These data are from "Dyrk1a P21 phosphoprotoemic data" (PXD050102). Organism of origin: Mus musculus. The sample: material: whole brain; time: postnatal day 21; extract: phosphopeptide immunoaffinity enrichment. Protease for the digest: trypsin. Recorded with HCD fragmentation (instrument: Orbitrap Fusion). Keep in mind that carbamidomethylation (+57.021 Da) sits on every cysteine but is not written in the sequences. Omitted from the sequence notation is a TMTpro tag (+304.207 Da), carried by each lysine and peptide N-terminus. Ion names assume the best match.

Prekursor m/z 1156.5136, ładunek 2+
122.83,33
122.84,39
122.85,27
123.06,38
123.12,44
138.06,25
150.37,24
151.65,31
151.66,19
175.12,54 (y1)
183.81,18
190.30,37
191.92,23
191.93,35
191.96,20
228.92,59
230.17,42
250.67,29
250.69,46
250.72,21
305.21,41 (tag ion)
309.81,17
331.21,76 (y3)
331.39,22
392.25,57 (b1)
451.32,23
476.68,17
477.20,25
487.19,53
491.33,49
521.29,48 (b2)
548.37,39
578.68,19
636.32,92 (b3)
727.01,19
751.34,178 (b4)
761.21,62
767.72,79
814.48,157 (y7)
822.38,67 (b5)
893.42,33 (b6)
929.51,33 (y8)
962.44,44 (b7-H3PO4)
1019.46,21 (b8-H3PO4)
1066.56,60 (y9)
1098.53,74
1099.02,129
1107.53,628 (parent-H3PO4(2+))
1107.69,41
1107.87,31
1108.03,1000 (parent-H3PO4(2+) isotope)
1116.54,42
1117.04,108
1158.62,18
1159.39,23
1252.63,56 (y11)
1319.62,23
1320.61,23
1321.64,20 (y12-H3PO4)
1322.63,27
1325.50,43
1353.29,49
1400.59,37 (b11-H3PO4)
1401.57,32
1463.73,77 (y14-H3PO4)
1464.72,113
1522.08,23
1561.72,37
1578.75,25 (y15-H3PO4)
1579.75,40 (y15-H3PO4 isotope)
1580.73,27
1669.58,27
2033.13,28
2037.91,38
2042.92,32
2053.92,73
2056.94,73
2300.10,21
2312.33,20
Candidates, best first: {"SEDDAAS[Phospho]GEHDIQIEGVR": 0.90}
Elemental formula: C85[13C]7H148N25[15N]2O40P
Theoretical neutral mass: 2311.0290 Da
Precursor error: -7.1 ppm
Matched intensity: 56%
Bonds covered: 12 of 17
Protein match: Synaptic vesicle 2-related protein (Svop, Q8BFT9)
Taxon: Mus musculus
Measured neutral mass: 2311.013 Da
Stretches of unproven order: G8-E9, I12-E15, G16-V17